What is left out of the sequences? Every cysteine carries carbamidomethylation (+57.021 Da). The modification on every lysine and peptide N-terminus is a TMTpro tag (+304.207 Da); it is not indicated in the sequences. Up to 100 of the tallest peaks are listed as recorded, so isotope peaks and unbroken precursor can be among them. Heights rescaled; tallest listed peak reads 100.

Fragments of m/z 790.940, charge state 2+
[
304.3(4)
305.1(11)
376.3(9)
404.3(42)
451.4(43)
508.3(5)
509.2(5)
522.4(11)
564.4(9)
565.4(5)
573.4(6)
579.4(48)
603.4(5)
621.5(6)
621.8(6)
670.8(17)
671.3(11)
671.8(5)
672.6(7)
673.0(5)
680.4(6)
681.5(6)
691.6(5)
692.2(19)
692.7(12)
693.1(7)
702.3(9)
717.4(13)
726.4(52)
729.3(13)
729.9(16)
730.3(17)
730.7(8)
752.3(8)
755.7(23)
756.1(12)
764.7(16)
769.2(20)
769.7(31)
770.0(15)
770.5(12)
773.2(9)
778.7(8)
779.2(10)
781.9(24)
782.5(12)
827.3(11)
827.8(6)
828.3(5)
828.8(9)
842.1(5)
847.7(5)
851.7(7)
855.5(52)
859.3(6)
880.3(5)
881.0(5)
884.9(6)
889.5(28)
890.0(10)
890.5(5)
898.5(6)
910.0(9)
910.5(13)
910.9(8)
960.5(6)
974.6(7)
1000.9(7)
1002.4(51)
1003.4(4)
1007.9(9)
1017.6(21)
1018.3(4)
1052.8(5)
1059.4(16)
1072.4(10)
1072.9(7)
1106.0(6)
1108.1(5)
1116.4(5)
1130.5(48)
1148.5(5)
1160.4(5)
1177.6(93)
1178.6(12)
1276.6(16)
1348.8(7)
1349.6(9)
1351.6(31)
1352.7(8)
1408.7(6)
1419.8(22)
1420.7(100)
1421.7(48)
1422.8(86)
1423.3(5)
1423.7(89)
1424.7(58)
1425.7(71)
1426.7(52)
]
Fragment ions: a_1 at 376.3 | b_1 at 404.3 | y_1 at 451.4 | y_6^2 at 509.2 | y_2 at 522.4 | b_2 at 564.4 | y_3 at 579.4 | b_3 at 692.2 | y_4 at 726.4 | precursor-H2O^2 at 781.9 | b_4 at 855.5 | y_5 at 889.5 | a_5 at 974.6 | b_5 at 1002.4 | b_5 M+1 at 1003.4 | y_6 at 1017.6 | b_6 at 1059.4 | b_7 at 1130.5 | y_7 at 1177.6 | y_7 M+1 at 1178.6
Putative peptide: VCQYFGAK (confidence 99%)
Chemical formula: C60[13C]14H115N13[15N]4O18S | Matched intensity: 34% | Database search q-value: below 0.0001 | Protein's organism: Streptomyces formicae | Residues whose order the peaks leave open: none

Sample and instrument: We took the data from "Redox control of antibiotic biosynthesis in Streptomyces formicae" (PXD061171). Origin (species): Streptomyces formicae. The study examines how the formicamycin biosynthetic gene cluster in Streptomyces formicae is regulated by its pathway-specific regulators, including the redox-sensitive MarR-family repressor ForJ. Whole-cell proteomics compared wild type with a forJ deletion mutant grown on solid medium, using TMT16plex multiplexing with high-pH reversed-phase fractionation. Sample details: material: whole-cell biomass; medium: SFM agar; time: 5 days growth. The proteins had been digested by trypsin. MS/MS on Orbitrap Eclipse, fragmentation by CID. Fragment m/z values are accurate only to about 0.5.